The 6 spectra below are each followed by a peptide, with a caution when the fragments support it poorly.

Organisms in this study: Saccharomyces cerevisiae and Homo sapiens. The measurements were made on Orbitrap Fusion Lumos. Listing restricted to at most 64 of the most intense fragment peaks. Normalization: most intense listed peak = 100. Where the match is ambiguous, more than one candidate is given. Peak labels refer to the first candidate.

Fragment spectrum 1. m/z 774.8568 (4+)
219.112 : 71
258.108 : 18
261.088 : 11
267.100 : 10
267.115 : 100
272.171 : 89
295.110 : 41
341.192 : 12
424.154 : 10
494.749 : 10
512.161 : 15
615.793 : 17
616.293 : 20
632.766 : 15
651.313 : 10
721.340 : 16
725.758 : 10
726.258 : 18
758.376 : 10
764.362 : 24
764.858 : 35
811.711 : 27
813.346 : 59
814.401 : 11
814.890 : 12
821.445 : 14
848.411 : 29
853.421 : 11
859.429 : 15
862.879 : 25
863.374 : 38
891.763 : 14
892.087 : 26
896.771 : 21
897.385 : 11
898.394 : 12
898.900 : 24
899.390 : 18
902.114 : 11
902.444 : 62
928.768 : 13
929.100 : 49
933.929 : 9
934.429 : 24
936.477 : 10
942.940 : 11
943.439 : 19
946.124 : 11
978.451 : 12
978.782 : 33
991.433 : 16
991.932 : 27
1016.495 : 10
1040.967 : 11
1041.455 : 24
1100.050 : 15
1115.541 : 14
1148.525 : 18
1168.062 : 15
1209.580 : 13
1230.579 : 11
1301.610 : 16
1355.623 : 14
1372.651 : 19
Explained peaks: -
Assignment: none found

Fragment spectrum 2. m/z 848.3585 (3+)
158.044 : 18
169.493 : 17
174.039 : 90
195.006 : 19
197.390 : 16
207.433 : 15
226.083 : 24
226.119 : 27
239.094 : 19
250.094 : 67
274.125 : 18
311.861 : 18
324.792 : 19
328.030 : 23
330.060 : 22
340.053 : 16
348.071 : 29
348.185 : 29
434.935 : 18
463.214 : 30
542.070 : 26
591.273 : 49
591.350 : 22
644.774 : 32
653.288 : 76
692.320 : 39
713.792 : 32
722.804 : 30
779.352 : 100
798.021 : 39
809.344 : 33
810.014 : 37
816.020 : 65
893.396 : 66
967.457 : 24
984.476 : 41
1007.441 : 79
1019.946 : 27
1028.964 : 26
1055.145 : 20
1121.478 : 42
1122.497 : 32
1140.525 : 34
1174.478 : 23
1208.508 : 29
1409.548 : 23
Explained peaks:
- y3 +NSK, 348.19
- y4 +D, 463.21
- y5 +Q, 591.27
- y6 +T, 692.32
- y7 +S, 779.35
- y8 +N, 893.40
- y9 +N, 1007.44
- y10 +N, 1121.48
- y11 +S, 1208.51
- y12^2 +P, 653.29
- b9, 984.48
- y12-NH3^2, 644.77
- b2-H2O, 226.08
- b4-H2O^2, 226.12
- b9-NH3, 967.46
- b11-H3PO4, 1140.53
- y10+i, 1122.50
Assignment: ENKPNLNSSSS(+79.97)PSNNNSTQDNSK (tentative); ENKPNLNS(+79.97)SSSPSNNNSTQDNSK (speculative); ENKPNLNSSS(+79.97)SPSNNNSTQDNSK (speculative); ENKPNLNSS(+79.97)SSPSNNNSTQDNSK (speculative)
The peaks do not settle the modification site.

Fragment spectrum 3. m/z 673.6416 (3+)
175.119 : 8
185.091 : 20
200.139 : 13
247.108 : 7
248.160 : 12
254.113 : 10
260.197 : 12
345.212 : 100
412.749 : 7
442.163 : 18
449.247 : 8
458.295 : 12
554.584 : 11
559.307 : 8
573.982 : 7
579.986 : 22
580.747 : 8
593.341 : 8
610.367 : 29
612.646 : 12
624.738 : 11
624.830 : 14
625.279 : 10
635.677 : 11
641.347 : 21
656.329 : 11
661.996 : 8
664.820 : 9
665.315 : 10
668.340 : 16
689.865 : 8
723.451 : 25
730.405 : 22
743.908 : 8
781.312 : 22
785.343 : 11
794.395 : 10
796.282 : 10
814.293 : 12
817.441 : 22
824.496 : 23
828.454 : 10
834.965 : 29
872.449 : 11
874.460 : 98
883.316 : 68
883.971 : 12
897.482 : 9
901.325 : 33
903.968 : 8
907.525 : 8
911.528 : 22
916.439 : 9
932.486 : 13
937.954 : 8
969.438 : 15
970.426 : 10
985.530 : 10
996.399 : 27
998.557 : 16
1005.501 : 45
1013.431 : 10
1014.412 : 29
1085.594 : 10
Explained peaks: -
Assignment: unassigned

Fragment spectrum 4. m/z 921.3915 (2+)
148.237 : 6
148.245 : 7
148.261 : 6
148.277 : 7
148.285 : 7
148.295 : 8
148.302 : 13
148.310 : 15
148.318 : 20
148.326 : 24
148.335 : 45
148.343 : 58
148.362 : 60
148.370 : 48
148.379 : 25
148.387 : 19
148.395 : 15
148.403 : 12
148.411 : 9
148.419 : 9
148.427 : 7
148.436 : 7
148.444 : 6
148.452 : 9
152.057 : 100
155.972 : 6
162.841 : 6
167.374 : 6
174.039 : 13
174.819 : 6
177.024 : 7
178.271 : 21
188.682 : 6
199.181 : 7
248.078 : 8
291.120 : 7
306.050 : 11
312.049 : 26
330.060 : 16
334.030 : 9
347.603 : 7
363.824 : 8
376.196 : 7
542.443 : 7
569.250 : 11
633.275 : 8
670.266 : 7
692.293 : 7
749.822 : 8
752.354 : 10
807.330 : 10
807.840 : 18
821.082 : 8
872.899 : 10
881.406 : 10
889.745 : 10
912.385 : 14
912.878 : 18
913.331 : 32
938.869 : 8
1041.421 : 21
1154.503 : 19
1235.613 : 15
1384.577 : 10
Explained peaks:
- y4, 569.25
- y6 +TY(+79.97), 913.33
- y7 +K, 1041.42
- y8 +L, 1154.50
- y11^2 +NTE, 749.82
- y12^2 +D, 807.33
- y9-H2O^2, 633.28
- b6-H2O, 670.27
- precursor-H2O^2, 912.39
- precursor-NH3^2, 912.88
- y12^2+i, 807.84
Assignment: LDDNTELKTY(+79.97)FC(+57.02)SR (good)
Mods: phosphorylation on Y10 and carbamidomethylation on C12 | Share of listed intensity explained: 17% | Stretches of unproven order: L1-D2, N4-E6, T9-Y10, F11-R14

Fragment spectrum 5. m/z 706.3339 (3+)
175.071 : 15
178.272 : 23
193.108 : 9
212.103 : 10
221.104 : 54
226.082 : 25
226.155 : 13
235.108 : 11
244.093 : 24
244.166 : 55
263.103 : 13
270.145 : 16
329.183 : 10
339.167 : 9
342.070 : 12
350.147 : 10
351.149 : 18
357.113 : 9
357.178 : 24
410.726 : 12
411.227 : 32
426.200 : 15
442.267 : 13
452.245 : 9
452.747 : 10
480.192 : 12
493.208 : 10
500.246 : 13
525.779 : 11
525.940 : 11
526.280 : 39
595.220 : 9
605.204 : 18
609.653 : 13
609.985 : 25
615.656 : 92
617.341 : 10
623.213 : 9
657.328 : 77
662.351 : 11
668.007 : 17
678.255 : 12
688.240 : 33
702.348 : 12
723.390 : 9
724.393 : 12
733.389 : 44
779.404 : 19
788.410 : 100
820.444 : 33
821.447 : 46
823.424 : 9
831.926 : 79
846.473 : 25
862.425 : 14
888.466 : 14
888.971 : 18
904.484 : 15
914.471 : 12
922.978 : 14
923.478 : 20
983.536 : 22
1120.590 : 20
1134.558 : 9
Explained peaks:
- y2 +PK, 244.17
- y4 +PT, 442.27
- y6 +GY, 662.35
- y7 +A, 733.39
- y8 +I, 846.47
- y9 +H, 983.54
- y10 +H, 1120.59
- y11^2 +L, 617.34
- y14^2 +PNM, 788.41
- y15^2 +S, 831.93
- y16^2 +L, 888.47
- b2 +SS, 175.07
- b3 +S(+79.97), 342.07
- y2-H2O, 226.16
- y14-H2O^2, 779.40
- y17-H3PO4^2, 922.98
- b3-H3PO4, 244.09
- b4-H3PO4, 357.18
- y16^2+i, 888.97
- y17-H3PO4^2+i, 923.48
Assignment: SSS(+79.97)LSPNMLHHIAGYPTPK (good); S(+79.97)SSLSPNMLHHIAGYPTPK (speculative)
The peaks do not settle the modification site.
Mods: phosphorylation on S3 | Share of listed intensity explained: 39% | Stretches of unproven order: P6-M8, G14-Y15, P16-T17, P18-K19

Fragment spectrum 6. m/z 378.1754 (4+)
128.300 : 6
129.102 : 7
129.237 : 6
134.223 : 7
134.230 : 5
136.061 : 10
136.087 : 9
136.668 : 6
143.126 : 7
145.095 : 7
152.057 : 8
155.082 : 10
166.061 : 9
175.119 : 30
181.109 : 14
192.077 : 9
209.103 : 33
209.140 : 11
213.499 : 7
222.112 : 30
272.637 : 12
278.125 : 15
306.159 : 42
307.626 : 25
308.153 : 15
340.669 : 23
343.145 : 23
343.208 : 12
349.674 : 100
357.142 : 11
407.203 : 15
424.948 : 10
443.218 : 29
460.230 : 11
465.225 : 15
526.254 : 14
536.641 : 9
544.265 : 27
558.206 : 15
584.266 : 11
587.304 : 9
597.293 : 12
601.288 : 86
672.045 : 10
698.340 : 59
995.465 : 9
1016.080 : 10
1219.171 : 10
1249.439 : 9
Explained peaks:
- y1 +R, 175.12
- y2 +M, 306.16
- y3 +H, 443.22
- y3^2, 222.11
- y4 +T, 544.27
- y4^2, 272.64
- y5 +G, 601.29
- y6 +P, 698.34
- y6^2, 349.67
- b2 +AH, 209.10
- b6^2, 357.14
- y4-H2O, 526.25
- y5-NH3, 584.27
- y6-H2O^2, 340.67
- b3-H3PO4, 278.13
- b5-H2O, 558.21
- b6-H3PO4^2, 308.15
- a2, 181.11
- int. PG, 155.08
Assignment: AHS(+79.97)ISHVPGTHMR (fair); AHSIS(+79.97)HVPGTHMR (speculative)
The peaks do not settle the modification site.